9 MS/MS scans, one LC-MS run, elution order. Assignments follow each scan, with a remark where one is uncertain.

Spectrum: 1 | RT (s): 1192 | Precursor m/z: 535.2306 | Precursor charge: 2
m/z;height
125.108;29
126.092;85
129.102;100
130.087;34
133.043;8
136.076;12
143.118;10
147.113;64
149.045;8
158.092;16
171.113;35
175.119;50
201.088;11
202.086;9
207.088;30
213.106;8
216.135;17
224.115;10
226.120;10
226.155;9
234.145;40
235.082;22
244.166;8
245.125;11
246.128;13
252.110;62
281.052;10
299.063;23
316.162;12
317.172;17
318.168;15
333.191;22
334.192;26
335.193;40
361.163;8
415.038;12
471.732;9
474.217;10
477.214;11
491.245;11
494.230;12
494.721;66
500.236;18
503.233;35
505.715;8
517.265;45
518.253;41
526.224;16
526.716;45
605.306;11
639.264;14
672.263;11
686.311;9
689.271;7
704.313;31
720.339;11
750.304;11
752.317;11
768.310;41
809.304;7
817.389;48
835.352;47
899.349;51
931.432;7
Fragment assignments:
| m/z | ion |
|---|---|
| 147.113 | y1 |
| 234.145 | y2 |
| 639.264 | y5 |
| 768.310 | y6 |
| 899.349 | y7 |
| 171.113 | b1 |
| 129.102 | y1-H2O |
| 130.087 | y1-NH3 |
| 216.135 | y2-H2O |
| 704.313 | y6-CH4SO |
| 750.304 | y6-H2O |
| 835.352 | y7-CH4SO |
| 143.118 | a1 |
| 503.233 | precursor-CH4SO++ |
| 526.224 | precursor-H2O++ |
| 526.716 | precursor-NH3++ |
Candidate: (ac)-KMEEEM(ox)SK (probable)

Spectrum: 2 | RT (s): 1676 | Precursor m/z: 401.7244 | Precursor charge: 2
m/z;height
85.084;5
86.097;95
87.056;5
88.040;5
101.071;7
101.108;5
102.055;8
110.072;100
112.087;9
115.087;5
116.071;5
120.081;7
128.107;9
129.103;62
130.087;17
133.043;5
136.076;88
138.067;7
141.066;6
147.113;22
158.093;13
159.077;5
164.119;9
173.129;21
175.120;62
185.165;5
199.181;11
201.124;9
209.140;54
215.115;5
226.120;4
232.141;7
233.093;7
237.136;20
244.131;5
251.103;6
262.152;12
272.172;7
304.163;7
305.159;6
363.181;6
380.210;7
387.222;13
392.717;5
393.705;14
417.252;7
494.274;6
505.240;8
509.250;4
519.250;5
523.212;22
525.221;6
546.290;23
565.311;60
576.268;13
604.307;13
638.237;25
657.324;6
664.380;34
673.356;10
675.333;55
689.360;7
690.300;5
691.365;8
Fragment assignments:
| m/z | ion |
|---|---|
| 175.120 | y1 |
| 494.274 | y4 |
| 565.311 | y5 |
| 664.380 | y6 |
| 237.136 | b2 |
| 158.093 | y1-NH3 |
| 305.159 | y2-NH3 |
| 209.140 | a2 |
| 226.120 | internal-AAT-H2O |
| 244.131 | internal-AAT |
| 110.072 | Imm-H |
| 112.087 | Imm-R-NH3 |
| 120.081 | Imm-F |
Candidate: HVAATFR at M+1 (probable)

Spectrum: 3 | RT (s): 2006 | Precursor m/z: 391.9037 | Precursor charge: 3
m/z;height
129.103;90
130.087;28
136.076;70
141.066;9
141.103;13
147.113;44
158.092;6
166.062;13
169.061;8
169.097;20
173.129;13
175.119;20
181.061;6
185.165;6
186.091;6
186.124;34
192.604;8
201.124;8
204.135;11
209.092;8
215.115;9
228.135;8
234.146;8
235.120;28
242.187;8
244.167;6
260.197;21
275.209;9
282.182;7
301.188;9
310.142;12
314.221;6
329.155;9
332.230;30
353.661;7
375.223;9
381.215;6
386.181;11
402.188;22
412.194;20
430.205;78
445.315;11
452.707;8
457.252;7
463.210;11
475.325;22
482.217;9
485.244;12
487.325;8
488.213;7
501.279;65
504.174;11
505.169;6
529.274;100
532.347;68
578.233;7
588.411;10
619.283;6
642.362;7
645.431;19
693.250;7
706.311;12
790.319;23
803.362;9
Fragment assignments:
| m/z | ion |
|---|---|
| 147.113 | y1 |
| 332.230 | y2 |
| 445.315 | y3 |
| 532.347 | y4 |
| 645.431 | y5 |
| 329.155 | b3 |
| 430.205 | b4 |
| 529.274 | b5 |
| 642.362 | b6 |
| 129.103 | y1-H2O |
| 130.087 | y1-NH3 |
| 314.221 | y2-H2O |
| 412.194 | b4-H2O |
| 501.279 | a5 |
Candidate: RDGTVISLK(cam)K (likely)

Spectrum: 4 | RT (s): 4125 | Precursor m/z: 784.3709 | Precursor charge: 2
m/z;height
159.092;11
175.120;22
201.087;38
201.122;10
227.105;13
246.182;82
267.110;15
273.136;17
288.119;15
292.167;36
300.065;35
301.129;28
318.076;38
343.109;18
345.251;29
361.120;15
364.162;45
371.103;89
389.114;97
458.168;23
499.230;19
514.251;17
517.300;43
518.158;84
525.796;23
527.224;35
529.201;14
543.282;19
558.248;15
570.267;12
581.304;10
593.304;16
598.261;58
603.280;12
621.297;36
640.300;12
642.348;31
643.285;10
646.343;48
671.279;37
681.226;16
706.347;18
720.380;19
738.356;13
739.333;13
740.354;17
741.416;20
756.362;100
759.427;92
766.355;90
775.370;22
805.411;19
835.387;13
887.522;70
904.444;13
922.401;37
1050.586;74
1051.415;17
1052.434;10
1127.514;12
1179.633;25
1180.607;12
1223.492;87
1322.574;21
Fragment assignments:
| m/z | ion |
|---|---|
| 246.182 | y2 |
| 345.251 | y3 |
| 517.300 | y5 |
| 646.343 | y6 |
| 759.427 | y7 |
| 887.522 | y8 |
| 1050.586 | y9 |
| 525.796 | y9++ |
| 1179.633 | y10 |
| 318.076 | b3 |
| 389.114 | b4 |
| 518.158 | b5 |
| 681.226 | b6 |
| 922.401 | b8 |
| 1223.492 | b11 |
| 1322.574 | b12 |
| 741.416 | y7-H2O |
| 300.065 | b3-H2O |
| 371.103 | b4-H2O |
| 361.120 | a4 |
| 775.370 | precursor-H2O++ |
| 201.087 | internal-AE |
| 288.119 | internal-SAE |
| 292.167 | internal-YK |
Candidate: C(pyrocam)SSAEYKLEGDVVK (likely)

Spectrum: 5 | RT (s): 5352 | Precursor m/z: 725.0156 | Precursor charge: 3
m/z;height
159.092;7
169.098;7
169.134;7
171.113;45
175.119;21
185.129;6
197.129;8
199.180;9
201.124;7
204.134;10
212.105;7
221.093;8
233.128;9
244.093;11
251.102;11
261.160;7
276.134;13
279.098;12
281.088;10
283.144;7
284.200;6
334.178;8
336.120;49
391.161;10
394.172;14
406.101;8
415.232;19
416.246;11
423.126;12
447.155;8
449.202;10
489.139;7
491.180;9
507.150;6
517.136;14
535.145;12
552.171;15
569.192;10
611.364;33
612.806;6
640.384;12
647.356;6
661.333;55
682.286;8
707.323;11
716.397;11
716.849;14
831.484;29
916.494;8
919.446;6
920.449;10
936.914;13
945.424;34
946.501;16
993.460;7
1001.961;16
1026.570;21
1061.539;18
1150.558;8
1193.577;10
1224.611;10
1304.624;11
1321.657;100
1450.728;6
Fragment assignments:
| m/z | ion |
|---|---|
| 204.134 | y2 |
| 415.232 | y4 |
| 831.484 | y7 |
| 416.246 | y7++ |
| 946.501 | y8 |
| 1061.539 | y9 |
| 1224.611 | y10 |
| 612.806 | y10++ |
| 1321.657 | y11 |
| 661.333 | y11++ |
| 716.849 | y12++ |
| 945.424 | y17++ |
| 1001.961 | y18++ |
| 171.113 | b2 |
| 284.200 | b3 |
| 1304.624 | y11-NH3 |
| 936.914 | y17-NH3++ |
| 993.460 | y18-NH3++ |
| 212.105 | internal-PN |
| 251.102 | internal-YD-CO |
| 279.098 | internal-YD |
| 491.180 | internal-PYDD |
Candidate: GLLGDGNNE(-h2o)PYDDFRLPNGK (likely) or GLLGD(-h2o)GNNEPYDDFRLPNGK (unlikely)
The fragments leave the site open.

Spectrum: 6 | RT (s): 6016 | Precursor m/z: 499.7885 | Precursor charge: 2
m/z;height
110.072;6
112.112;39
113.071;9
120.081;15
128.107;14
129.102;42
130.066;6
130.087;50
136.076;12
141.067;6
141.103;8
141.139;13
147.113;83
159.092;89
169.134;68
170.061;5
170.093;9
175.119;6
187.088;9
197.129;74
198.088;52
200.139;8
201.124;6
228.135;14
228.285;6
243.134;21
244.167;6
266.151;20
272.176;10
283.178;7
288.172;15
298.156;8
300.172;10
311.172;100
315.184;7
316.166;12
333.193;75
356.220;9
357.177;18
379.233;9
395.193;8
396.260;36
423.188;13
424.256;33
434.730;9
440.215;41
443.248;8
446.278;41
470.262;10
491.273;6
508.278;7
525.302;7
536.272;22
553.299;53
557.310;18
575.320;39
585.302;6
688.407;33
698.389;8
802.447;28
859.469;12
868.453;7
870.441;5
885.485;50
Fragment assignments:
| m/z | ion |
|---|---|
| 147.113 | y1 |
| 333.193 | y2 |
| 446.278 | y3 |
| 575.320 | y4 |
| 688.407 | y5 |
| 802.447 | y6 |
| 859.469 | y7 |
| 197.129 | b2 |
| 311.172 | b3 |
| 424.256 | b4 |
| 553.299 | b5 |
| 129.102 | y1-H2O |
| 130.087 | y1-NH3 |
| 315.184 | y2-H2O |
| 316.166 | y2-NH3 |
| 557.310 | y4-H2O |
| 536.272 | b5-NH3 |
| 112.112 | a1 |
| 169.134 | a2 |
| 283.178 | a3 |
| 396.260 | a4 |
| 525.302 | a5 |
| 491.273 | precursor-NH3++ |
| 200.139 | internal-NI-CO |
| 228.135 | internal-NI |
| 243.134 | internal-IE |
| 272.176 | internal-LW-CO |
| 300.172 | internal-LW |
| 356.220 | internal-IEL |
| 357.177 | internal-NIE |
| 470.262 | internal-NIEL |
| 159.092 | Imm-W |
Candidate: (+26)-LGNIELWK (likely)

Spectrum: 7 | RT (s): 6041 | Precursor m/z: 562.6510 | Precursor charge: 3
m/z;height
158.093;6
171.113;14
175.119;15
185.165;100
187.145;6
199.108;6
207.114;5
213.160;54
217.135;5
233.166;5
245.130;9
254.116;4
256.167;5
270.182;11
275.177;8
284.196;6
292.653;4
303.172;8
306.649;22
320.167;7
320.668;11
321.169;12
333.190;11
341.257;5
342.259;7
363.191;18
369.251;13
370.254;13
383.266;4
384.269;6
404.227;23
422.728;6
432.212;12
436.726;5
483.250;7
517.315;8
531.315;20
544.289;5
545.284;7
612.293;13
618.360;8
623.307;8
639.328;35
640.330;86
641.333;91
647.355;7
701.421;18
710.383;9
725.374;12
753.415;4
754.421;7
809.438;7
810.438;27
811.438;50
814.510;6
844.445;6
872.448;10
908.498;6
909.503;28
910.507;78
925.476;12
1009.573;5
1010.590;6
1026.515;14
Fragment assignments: none made
Candidate: not identified

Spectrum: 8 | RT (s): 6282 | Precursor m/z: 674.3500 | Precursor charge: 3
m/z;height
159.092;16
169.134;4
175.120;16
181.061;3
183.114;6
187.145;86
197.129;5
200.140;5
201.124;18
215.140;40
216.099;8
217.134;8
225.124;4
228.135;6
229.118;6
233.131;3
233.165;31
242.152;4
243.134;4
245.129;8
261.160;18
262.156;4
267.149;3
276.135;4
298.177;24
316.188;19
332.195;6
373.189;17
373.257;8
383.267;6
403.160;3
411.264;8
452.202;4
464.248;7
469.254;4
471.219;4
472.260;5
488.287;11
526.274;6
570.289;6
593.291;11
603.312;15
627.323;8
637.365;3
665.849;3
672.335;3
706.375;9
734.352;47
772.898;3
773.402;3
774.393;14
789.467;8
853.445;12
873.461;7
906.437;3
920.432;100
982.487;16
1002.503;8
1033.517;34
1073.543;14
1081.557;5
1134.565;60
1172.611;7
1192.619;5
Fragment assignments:
| m/z | ion |
|---|---|
| 175.120 | y1 |
| 464.248 | y4 |
| 593.291 | y5 |
| 706.375 | y6 |
| 853.445 | y7 |
| 982.487 | y8 |
| 1081.557 | y9 |
| 228.135 | b2 |
| 471.219 | b4 |
| 570.289 | b5 |
| 200.140 | a2 |
Candidate: INNEVLQQVEFLETTSR at M+1 (probable)

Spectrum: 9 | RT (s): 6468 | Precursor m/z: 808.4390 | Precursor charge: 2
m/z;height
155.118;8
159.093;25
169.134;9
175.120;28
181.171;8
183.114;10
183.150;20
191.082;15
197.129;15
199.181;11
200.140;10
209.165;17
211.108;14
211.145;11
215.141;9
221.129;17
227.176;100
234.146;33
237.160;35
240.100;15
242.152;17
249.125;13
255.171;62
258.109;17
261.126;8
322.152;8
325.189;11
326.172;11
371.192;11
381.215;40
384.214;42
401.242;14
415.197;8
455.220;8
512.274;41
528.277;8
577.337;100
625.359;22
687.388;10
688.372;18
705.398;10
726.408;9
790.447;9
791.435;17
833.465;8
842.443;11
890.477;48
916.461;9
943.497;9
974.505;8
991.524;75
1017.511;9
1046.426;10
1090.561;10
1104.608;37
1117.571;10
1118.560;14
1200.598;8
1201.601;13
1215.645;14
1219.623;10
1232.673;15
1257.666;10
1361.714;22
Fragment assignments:
| m/z | ion |
|---|---|
| 234.146 | y2 |
| 381.215 | y3 |
| 577.337 | y5 |
| 705.398 | y6 |
| 833.465 | y7 |
| 890.477 | y8 |
| 991.524 | y9 |
| 1104.608 | y10 |
| 1232.673 | y11 |
| 1361.714 | y12 |
| 255.171 | b2 |
| 384.214 | b3 |
| 512.274 | b4 |
| 625.359 | b5 |
| 726.408 | b6 |
| 687.388 | y6-H2O |
| 688.372 | y6-NH3 |
| 974.505 | y9-NH3 |
| 1215.645 | y11-NH3 |
| 237.160 | b2-H2O |
| 227.176 | a2 |
| 169.134 | internal-PV-CO |
| 197.129 | internal-PV |
| 215.141 | internal-LT |
| 240.100 | internal-EQ-H2O |
| 242.152 | internal-QL |
| 258.109 | internal-EQ |
| 325.189 | internal-QPV |
| 371.192 | internal-LEQ |
| 415.197 | internal-TGQQ |
Candidate: (ac)-VLEQLTGQQPVFSK (probable)

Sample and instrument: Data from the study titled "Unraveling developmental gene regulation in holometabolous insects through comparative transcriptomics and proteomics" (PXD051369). Taxonomy: Bombyx mori. Experimental condition: material: whole animal; time: pupa, day 3 post-pupation; stage: pupa. Cleaved with trypsin. The instrument was Orbitrap Exploris 480, and the fragmentation method was HCD.